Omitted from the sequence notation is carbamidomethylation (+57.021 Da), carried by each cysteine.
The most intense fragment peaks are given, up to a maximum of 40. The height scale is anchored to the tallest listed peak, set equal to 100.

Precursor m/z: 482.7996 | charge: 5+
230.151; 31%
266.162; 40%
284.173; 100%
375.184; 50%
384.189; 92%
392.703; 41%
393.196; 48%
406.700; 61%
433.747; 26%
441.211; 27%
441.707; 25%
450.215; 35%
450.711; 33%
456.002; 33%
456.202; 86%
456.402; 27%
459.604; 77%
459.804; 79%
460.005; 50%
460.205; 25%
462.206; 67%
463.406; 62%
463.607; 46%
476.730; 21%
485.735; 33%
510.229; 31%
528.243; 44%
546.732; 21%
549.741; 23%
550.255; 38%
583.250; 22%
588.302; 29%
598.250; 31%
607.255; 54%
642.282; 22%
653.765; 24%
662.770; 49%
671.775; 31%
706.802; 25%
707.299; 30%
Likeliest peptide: TKKDDSHSAEDS[Phospho]EDEKEDHK
P(correct): 0.99
Mods: phosphorylation on S12
Monoisotopic mass: 2408.9605 Da
Mass error: +0.4 ppm
Backbone bonds with an ion: 10 of 19
Precursor neutral mass: 2408.962 Da
Order not fixed by the main ion series: T1-K2, K3-D5, S6-H7, D11-E13, E15-K16, E17-D18, H19-K20
Ions assigned:
| m/z | ion |
|---|---|
| 284.17 | y2+ |
| 384.19 | y6-H2O++ |
| 406.70 | b7++ |
| 607.26 | y10-H3PO4++ |
| 393.20 | y6++ |
| 528.24 | y4+ |
| 266.16 | y2-H2O+ |
| 550.26 | b10++ |
| 450.22 | b8++ |
| 450.71 | y7++ |
| 485.74 | b9++ |
| 671.78 | y11-H3PO4++ |
| 510.23 | y4-H2O+ |
| 230.15 | b2+ |
| 707.30 | y12-H3PO4++ |
| 588.30 | b5+ |
| 441.21 | b8-H2O++ |
| 706.80 | b13-H3PO4++ |
| 441.71 | b8-NH3++ |
| 549.74 | y9-H3PO4++ |
| 642.28 | b12-H3PO4++ |
| 476.73 | b9-H2O++ |

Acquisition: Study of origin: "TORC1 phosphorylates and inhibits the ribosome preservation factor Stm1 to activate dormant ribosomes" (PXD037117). The study's record names Saccharomyces cerevisiae and Homo sapiens. The experiment used Orbitrap Fusion Lumos as its mass spectrometer.